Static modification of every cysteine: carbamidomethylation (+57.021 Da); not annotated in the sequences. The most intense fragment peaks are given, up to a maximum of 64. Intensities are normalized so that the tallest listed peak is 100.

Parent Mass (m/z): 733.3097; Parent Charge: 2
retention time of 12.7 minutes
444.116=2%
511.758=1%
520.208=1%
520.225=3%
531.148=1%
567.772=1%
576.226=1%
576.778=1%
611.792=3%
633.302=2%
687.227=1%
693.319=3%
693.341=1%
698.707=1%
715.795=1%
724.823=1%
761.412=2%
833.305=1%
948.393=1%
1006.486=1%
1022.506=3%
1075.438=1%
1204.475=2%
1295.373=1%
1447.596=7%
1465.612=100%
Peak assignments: 520.225 y4, 633.302 y5, 761.412 y6, 1022.506 y9, 511.758 y9 2+, 611.792 y11 2+, 444.116 b3, 531.148 b4, 833.305 b7, 1075.438 b9, 1204.475 b10, 567.772 y10-NH3 2+, 1465.612 p
ID: Y[Phospho]AESSSKLEEDK
Estimated probability: 0.99
Modified residues: phosphorylation on Y1; Chemical formula: C58H93N14O28P; Share of listed intensity explained: 85%; Cleavages seen: 8 of 11; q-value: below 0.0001; Protein match: Ankycorbin (RAI14, Q9P0K7); Position in protein: 869-880

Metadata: Source organism: Homo sapiens. The sample: strain: HEK293T; material: cell lysate; extract: TiO2 phosphopeptide enrichment. The peptides result from digestion with trypsin.